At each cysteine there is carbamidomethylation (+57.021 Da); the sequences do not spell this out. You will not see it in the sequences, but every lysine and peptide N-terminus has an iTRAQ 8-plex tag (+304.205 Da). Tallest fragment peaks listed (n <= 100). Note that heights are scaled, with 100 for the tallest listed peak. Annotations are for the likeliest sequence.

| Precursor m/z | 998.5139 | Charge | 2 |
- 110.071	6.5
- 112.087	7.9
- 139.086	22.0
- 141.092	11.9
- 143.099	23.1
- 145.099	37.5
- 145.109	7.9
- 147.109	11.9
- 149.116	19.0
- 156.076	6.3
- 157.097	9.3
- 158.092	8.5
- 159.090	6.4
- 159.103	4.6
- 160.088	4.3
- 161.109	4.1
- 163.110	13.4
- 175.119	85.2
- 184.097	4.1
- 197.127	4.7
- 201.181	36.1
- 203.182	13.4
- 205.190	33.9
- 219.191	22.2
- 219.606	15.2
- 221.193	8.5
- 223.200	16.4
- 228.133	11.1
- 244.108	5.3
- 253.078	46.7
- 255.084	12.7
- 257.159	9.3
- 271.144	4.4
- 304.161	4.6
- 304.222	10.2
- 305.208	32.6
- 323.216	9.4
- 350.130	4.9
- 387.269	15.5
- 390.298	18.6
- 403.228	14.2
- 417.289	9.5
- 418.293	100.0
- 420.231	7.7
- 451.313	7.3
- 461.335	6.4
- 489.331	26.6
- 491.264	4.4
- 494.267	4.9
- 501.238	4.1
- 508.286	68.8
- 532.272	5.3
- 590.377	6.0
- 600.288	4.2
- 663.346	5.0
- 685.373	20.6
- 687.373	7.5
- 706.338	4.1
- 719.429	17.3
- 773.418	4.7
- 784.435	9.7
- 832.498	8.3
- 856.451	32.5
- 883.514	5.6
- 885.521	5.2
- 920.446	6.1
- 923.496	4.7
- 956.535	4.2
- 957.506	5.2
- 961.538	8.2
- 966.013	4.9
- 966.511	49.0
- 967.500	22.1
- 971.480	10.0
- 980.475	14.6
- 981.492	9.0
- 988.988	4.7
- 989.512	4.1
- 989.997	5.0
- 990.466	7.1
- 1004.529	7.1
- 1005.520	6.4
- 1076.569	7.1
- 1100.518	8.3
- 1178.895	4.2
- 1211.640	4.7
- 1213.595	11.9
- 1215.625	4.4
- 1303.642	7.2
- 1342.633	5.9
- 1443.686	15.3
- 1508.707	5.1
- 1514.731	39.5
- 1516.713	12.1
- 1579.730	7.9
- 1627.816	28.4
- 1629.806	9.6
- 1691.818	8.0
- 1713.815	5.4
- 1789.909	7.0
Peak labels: 175.119 -> y1 | 304.161 -> y2 | 403.228 -> y3 | 532.272 -> y4 | 773.418 -> y6 | 920.446 -> y7 | 418.293 -> b1 | 489.331 -> b2 | 590.377 -> b3 | 719.429 -> b4 | 832.498 -> b5 | 961.538 -> b6 | 1076.569 -> b7 | 158.092 -> y1-NH3 | 856.451 -> y7-CH4SO | 971.480 -> y8-CH4SO | 1100.518 -> y9-CH4SO | 1213.595 -> y10-CH4SO | 1342.633 -> y11-CH4SO | 1443.686 -> y12-CH4SO | 1514.731 -> y13-CH4SO | 390.298 -> a1 | 461.335 -> a2 | 966.511 -> parent-CH4SO(2+) | 989.512 -> parent-H2O(2+) | 989.997 -> parent-NH3(2+) | 112.087 -> imm(R-NH3)
Call: IATELEDM[+15.9949]QIEVER
Certainty: 0.99
Chemical formula: C77[13C]7H142N21[15N]O31S; Calculated mass: 1995.0137 Da; Matched intensity: 37%; Bonds covered: 12 of 13; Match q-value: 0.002; Organism: Penaeus vannamei; Residues whose order the peaks leave open: Q9-I10

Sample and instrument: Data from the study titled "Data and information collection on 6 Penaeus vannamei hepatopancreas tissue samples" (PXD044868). The sample was sourced from Penaeus vannamei. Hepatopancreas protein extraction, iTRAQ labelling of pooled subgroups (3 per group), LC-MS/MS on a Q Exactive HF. The proteins had been digested by trypsin. The experiment used Q Exactive HF as its mass spectrometer.